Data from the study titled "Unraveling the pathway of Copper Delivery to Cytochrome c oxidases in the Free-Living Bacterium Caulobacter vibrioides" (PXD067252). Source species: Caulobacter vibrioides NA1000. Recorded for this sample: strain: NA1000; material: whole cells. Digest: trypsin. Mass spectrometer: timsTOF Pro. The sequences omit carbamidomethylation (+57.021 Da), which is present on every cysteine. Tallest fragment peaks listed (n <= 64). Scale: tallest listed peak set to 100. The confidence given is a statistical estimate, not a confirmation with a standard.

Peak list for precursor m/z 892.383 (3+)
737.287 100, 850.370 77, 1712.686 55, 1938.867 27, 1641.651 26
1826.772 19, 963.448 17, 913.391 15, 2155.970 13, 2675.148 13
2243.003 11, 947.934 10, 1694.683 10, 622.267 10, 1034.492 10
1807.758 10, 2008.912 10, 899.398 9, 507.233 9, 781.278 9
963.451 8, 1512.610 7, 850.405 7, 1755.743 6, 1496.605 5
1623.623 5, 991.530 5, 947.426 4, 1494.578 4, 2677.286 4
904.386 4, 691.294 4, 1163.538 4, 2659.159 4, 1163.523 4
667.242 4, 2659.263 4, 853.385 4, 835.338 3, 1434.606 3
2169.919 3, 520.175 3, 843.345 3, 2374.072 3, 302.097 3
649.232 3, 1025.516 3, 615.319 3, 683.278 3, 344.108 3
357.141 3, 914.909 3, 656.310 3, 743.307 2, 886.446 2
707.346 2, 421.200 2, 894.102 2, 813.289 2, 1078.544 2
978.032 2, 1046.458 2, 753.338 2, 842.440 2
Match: ADDMSFNPTRDDFEALLN[Deamidated]DSMGGR
Match confidence: very high
Alternatives: none
Modifications: deamidation on N18
Monoisotopic mass: 2674.1275 Da
Share of listed intensity explained: 77%
Neutral mass: 2674.127 Da
Order not shown by the fragments: A1-D3, T9-D12, S20-R24
Peak annotations:
  302.097 b3
  507.233 y5
  520.175 b5
  622.267 y6
  649.232 b6-H2O
  667.242 b6
  683.278 b12^2+
  737.287 y7
  781.278 b7
  850.370 y8
  899.398 y16^2+
  904.386 b16-H2O^2+
  913.391 b16^2+
  947.934 y17^2+
  963.451 y9
  1034.492 y10
  1163.538 y11
  1494.578 b13-H2O
  1512.610 b13
  1623.623 b14-H2O
  1641.651 b14
  1694.683 b15-H2O
  1712.686 b15
  1807.758 b16-H2O
  1938.867 b17
  2008.912 y18
  2155.970 y19
  2243.003 y20
  2374.072 y21
  2675.148 prec